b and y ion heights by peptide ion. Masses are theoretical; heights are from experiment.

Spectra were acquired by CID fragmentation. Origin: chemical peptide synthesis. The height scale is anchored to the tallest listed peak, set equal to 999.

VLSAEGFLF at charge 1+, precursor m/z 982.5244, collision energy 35
279.170 4 y2
426.239 18 y3
483.260 16 y4
500.271 110 b5
557.293 107 b6
612.303 74 y5
683.340 99 y6
704.361 769 b7
770.372 179 y7
817.445 999 b8
883.456 19 y8

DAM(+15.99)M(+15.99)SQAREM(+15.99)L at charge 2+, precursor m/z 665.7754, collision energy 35
187.071 1 b2
279.137 88 y2
318.163 1 y5^2+
334.107 68 b3
382.192 4 y6^2+
408.180 88 y3
425.708 1 y7^2+
462.189 9 b8^2+
481.142 79 b4
499.226 10 y8^2+
526.710 130 b9^2+
564.281 479 y4
568.174 230 b5
572.743 453 y9^2+
600.228 999 b10^2+
608.262 71 y10^2+
635.318 368 y5
696.233 104 b6
763.377 131 y6
767.270 260 b7
850.409 198 y7
923.371 330 b8
997.444 147 y8
1052.414 223 b9
1144.479 6 y9
1199.449 4 b10
1215.517 1 y10

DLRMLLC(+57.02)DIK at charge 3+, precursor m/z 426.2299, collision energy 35
147.113 30 y1
188.116 3 y3^2+
193.113 8 b3^2+
229.118 68 b2
258.634 41 b4^2+
260.197 257 y2
268.131 133 y4^2+
315.176 247 b5^2+
324.673 231 y5^2+
371.718 445 b6^2+
375.224 111 y3
381.215 76 y6^2+
385.219 101 b3
446.735 8 y7^2+
451.733 94 b7^2+
509.246 340 b8^2+
516.260 136 b4
524.786 666 y8^2+
535.254 999 y4
581.328 373 y9^2+
629.344 449 b5
648.339 559 y5
742.428 128 b6
761.423 39 y6
892.463 1 y7
902.459 3 b7
1017.486 7 b8

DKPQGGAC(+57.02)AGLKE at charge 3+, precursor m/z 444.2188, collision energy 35
148.060 188 y1
171.095 3 b3^2+
195.123 8 y3^2+
223.634 9 y4^2+
235.124 18 b4^2+
244.129 154 b2
259.153 79 y5^2+
263.635 13 b5^2+
276.155 272 y2
292.145 25 b6^2+
327.664 130 b7^2+
339.168 308 y6^2+
341.182 10 b3
374.687 57 y7^2+
389.239 132 y3
403.197 41 y8^2+
407.679 245 b8^2+
431.708 216 y9^2+
446.261 4 y4
469.241 60 b4
471.709 73 b10^2+
517.298 498 y5
526.262 31 b5
528.251 305 b11^2+
544.264 879 y11^2+
583.283 117 b6
592.298 999 b12^2+
608.311 8 y12^2+
654.321 152 b7
677.329 175 y6
748.366 23 y7
805.387 8 y8
814.351 50 b8
862.409 27 y9
885.388 9 b9
942.410 11 b10
990.467 1 y10
1055.494 114 b11

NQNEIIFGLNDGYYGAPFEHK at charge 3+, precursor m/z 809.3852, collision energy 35
243.109 42 b2
284.172 13 y2
329.171 11 y5^2+
357.152 39 b3
364.690 8 y6^2+
393.201 9 y7^2+
413.214 10 y3
474.732 54 y8^2+
486.194 71 b4
556.264 488 y9^2+
560.283 9 y4
584.775 107 y10^2+
599.278 68 b5
642.288 32 y11^2+
657.336 103 y5
699.310 104 y12^2+
712.362 97 b6
728.373 42 y6
755.852 53 y13^2+
784.362 424 y14^2+
785.394 250 y7
857.897 636 y15^2+
859.431 141 b7
914.439 719 y16^2+
948.457 83 y8
970.981 519 y17^2+
1029.536 21 b9
1035.502 278 y18^2+
1092.523 999 y19^2+
1111.521 144 y9
1140.521 18 b20^2+
1143.579 20 b10
1156.553 15 y20^2+
1168.542 36 y10
1258.606 19 b11
1283.569 13 y11
1315.628 112 b12
1397.612 9 y12
1478.691 11 b13
1510.696 2 y13
1567.718 4 y14
1641.754 1 b14
1698.776 1 b15
1714.786 2 y15